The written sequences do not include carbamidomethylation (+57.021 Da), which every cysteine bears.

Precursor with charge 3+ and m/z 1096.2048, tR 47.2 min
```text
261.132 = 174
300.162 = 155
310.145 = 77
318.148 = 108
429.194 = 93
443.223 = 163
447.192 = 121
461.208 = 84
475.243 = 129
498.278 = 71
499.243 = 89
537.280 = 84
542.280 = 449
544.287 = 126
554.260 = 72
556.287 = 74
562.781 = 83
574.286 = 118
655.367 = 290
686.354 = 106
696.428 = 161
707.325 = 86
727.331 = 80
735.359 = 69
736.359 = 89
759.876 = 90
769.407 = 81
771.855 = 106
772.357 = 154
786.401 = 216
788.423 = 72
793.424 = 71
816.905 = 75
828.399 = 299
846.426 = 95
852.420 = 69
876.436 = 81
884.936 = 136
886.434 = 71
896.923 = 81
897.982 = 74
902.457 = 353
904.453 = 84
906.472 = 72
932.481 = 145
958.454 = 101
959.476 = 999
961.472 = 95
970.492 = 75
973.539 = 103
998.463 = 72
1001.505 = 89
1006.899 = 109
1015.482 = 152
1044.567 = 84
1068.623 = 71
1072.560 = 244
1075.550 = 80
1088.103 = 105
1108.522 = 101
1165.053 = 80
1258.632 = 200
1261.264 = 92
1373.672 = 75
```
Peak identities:
y5+ 475.243
y9+ 902.457
y10+ 959.476
y11+ 1072.560
y13+ 1258.632
y14++ 686.354
y15++ 759.876
b4+ 429.194
b5+ 542.280
b6+ 655.367
b7+ 786.401
b9+ 1015.482
y8-NH3+ 828.399
y9-NH3++ 443.223
b9-NH3+ 998.463
internal-M(ox)IG 318.148
internal-M(ox)IGE 447.192
Call: EAVELLMNDPETEAIIM(ox)IGEIGGQLEADAAK (90%)
PTMs: oxidation on M17
Calculated mass: 3285.5996 Da
Precursor error: -2.1 ppm
Order not fixed by the main ion series: E1-E4, N8-D9, P10-I16, G19-E20, G23-E26, A27-K31

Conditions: The material is from Flavobacterium sp. F52. Conditions of this sample: strain: DSM2064 (UW101); material: whole cells; medium: minimal A medium with glucose. Protease for the digest: trypsin. Acquired on Orbitrap Fusion.